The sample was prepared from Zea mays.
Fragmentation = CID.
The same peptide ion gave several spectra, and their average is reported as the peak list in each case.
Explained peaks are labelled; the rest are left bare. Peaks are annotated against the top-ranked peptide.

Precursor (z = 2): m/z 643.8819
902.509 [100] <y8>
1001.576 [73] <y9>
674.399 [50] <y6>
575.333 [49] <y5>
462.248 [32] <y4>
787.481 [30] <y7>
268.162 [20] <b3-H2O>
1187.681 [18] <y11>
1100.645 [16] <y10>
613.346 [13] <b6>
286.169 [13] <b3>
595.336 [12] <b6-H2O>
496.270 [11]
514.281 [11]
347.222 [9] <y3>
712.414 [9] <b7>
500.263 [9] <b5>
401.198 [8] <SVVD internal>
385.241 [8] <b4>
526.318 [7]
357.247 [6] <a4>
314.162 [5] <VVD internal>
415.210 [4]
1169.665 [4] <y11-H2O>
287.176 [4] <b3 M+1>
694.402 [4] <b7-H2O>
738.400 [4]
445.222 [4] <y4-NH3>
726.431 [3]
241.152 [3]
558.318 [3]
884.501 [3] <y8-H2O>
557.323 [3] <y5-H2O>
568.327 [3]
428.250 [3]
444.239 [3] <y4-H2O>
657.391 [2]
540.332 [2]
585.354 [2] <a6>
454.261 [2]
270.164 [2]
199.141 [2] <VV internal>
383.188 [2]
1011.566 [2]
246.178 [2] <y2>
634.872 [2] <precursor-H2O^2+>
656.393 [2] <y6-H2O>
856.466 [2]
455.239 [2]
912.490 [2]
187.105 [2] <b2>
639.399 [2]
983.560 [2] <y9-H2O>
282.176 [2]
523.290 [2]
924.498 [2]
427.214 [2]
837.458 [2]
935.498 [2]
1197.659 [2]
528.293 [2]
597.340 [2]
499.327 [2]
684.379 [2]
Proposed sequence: VSVVDLVIN(+0.98)TVK
Match confidence: 99%
Other contenders: nothing close
Formula: C58H103N13O19 | Monoisotopic mass: 1285.7493 Da | Share of listed intensity explained: 85% | Residues whose order the peaks leave open: V11-K12